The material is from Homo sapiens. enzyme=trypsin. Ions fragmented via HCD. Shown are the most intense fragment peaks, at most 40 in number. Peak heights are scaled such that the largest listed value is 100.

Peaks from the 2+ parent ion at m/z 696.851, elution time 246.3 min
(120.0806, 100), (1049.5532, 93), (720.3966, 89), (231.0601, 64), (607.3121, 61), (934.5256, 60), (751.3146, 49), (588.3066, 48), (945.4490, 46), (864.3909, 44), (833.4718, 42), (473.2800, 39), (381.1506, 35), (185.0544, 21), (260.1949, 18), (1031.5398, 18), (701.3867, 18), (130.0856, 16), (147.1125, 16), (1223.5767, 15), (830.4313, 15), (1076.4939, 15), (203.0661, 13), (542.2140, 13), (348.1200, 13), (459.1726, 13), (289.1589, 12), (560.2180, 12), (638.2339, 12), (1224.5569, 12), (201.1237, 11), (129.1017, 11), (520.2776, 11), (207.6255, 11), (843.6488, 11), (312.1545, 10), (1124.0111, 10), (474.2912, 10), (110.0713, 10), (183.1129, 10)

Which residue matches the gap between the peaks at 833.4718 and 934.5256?
A residue mass of 101.0477, that of threonine (T), matches the observed gap of 101.0538.

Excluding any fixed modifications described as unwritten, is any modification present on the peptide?
Affirmative: deamidation on N1.

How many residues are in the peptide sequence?
Number of residues: 12.

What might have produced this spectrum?
N(+0.98)DLDTLLSMEIK
Match confidence: 99%

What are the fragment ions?
y1-H2O = 129.1017; y1-NH3 = 130.0856; y1 = 147.1125; int. LS-H2O = 183.1129; int. LS = 201.1237; a2 = 203.0661; b2 = 231.0601; y2 = 260.1949; int. SME = 348.1200; b4 = 459.1726; y4 = 520.2776; b5-H2O = 542.2140; b5 = 560.2180; y5 = 607.3121; y6 = 720.3966; y7 = 833.4718; y8 = 934.5256; y9-H2O = 1031.5398; y9 = 1049.5532

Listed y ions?
y1, y2, y4, y5, y6, y7, y8 and y9.

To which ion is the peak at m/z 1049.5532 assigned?
The peak at m/z 1049.5532 comes from y9, that is, the last 9 residues (DTLLSMEIK), charge 1+.

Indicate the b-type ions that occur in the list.
b2, b4 and b5.